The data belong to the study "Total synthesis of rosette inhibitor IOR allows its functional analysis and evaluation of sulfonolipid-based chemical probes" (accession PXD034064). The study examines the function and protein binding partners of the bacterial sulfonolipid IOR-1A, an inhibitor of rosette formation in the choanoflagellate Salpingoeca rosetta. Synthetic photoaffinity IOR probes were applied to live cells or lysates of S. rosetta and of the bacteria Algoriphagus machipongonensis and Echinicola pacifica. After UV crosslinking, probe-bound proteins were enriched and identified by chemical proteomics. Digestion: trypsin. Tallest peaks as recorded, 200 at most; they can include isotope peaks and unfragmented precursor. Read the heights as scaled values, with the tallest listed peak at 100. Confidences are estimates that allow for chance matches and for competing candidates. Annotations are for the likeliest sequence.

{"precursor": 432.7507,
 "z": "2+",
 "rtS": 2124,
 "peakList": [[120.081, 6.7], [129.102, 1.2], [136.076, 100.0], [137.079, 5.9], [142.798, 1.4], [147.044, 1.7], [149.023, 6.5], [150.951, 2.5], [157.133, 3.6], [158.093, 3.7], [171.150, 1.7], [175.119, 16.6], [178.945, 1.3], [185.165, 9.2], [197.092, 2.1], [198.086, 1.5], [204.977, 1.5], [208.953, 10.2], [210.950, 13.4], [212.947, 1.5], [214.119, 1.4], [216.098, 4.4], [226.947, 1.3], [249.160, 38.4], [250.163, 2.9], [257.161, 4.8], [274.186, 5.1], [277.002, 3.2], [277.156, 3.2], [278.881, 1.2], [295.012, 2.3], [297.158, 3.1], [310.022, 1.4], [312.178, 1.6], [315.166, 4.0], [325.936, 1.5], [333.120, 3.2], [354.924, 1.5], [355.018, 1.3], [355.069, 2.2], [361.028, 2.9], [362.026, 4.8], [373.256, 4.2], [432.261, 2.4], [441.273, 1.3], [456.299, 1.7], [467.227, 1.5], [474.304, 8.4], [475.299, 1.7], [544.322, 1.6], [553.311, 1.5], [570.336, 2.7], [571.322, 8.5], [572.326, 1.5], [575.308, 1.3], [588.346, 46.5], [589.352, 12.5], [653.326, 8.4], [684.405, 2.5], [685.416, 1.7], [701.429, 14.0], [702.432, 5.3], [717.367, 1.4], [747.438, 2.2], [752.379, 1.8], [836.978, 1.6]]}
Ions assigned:
ion	m/z
y1 +R	175.119
y2 +V	274.186
y3 +V	373.256
y4 +T	474.304
y5 +N	588.346
y6 +L	701.429
b2 +YL	277.156
y1-NH3	158.093
y2-NH3	257.161
y5-H2O	570.336
y5-NH3	571.322
y6-NH3	684.405
a2	249.160
internal NT-H2O	198.086
internal NT	216.098
internal NTV-H2O	297.158
internal NTV	315.166
immonium Y	136.076
immonium Y isotope	137.079
a2 isotope	250.163
y5-NH3 isotope	572.326
y5 isotope	589.352
y6 isotope	702.432
Top hit: YLNTVVR [very high]
Modified residues: none
Bonds covered: 6 of 6
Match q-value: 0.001
Taxon: Salpingoeca rosetta
Order not fixed by the main ion series: none